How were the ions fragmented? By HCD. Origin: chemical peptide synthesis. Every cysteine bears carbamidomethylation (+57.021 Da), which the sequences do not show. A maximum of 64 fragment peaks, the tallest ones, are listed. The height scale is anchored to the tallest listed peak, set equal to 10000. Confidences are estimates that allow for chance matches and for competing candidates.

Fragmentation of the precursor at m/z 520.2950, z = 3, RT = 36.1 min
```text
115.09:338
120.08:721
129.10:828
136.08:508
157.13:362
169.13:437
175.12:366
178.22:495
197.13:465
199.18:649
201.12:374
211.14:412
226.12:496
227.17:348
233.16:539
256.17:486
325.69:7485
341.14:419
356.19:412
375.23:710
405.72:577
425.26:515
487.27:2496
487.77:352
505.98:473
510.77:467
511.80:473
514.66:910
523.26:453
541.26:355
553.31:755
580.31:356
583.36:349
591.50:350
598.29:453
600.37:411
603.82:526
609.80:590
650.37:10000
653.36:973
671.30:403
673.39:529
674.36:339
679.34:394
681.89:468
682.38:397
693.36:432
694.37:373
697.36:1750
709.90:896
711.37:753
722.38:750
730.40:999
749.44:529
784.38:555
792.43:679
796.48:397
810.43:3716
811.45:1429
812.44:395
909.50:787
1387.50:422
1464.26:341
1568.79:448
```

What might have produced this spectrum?
  VPDGATVGLVPQLHR (prob. 0.99)

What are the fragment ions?
650.37 = y5 | 325.69 = y5^2 | 810.43 = b9 | 487.27 = y14^3 | 697.36 = b8 | 730.40 = y14^2 | 909.50 = b10 | 553.31 = y4 | 375.23 = y6^2 | 792.43 = b9-H2O | 749.44 = y6 | 425.26 = y3 | 226.12 = internal PQ | 681.89 = y13^2 | 197.13 = b2 | 523.26 = b6-H2O | 169.13 = a2 | 341.14 = internal PDGA | 679.34 = b8-H2O | 201.12 = internal TV | 175.12 = y1 | 541.26 = b6